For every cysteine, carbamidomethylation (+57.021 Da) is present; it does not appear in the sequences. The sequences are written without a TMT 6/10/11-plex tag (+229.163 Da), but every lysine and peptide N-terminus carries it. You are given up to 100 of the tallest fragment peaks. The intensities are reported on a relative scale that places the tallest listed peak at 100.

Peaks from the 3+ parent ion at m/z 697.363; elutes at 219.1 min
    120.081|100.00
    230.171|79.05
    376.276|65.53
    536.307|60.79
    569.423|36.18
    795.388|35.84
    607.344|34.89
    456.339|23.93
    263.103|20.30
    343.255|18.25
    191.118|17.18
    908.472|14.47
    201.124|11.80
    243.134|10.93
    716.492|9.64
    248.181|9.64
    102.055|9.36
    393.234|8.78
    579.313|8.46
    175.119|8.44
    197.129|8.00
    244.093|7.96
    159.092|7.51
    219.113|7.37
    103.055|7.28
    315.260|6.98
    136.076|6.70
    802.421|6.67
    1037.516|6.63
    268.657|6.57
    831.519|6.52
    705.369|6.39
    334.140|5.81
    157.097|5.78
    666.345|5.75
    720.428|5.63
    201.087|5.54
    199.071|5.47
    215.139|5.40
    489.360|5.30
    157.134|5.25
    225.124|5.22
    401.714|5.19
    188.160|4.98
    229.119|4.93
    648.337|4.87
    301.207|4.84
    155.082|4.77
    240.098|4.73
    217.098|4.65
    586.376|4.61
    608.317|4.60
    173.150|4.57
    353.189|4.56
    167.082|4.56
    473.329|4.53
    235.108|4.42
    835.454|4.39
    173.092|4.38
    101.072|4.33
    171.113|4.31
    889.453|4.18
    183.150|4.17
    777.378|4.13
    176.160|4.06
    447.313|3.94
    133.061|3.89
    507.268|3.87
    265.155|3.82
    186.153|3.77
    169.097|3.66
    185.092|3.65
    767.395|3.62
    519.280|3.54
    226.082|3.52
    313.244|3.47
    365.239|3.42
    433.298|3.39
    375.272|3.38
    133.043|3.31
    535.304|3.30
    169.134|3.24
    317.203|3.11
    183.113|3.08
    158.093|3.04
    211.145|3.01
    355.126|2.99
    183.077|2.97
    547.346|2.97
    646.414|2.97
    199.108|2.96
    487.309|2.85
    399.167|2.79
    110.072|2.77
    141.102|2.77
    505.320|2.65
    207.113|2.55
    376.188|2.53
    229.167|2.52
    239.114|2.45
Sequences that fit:
* YWSEIEAFDLACK | near certain
Modifications: only the fixed ones
Formula: C91[13C]8H146N18[15N]2O27S
Share of listed intensity explained: 62%
Bonds covered: 11 of 12
Observed mass: 2089.067 Da
Peak assignments:
mz,ion
102.06,immonium E
120.08,immonium F
133.04,immonium C(cam)
136.08,immonium Y
159.09,immonium W
173.09,internal EA-CO
183.08,internal EA-H2O
191.12,internal AF-CO
201.09,internal EA
201.12,internal DL-CO
215.14,internal EI-CO
219.11,internal AF
225.12,internal EI-H2O
229.12,internal DL
230.17,whole tag
235.11,internal FD-CO
243.13,internal EI
263.10,internal FD
268.66,y2++
334.14,internal AFD
365.24,a1
376.19,internal FDL
376.28,y1
393.23,b1
519.28,y2-NH3
536.31,y2
579.31,b2
607.34,y3
666.35,b3
720.43,y4
767.40,a4
777.38,b4-H2O
795.39,b4
835.45,y5
908.47,b5
1037.52,b6

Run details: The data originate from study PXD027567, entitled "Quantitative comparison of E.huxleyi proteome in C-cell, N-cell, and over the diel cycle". Organism of origin: Emiliania huxleyi. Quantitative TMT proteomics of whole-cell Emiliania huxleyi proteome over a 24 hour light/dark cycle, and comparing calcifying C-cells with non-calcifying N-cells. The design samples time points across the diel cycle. Digestion enzyme: trypsin. Data were collected with HCD fragmentation on Q Exactive HF.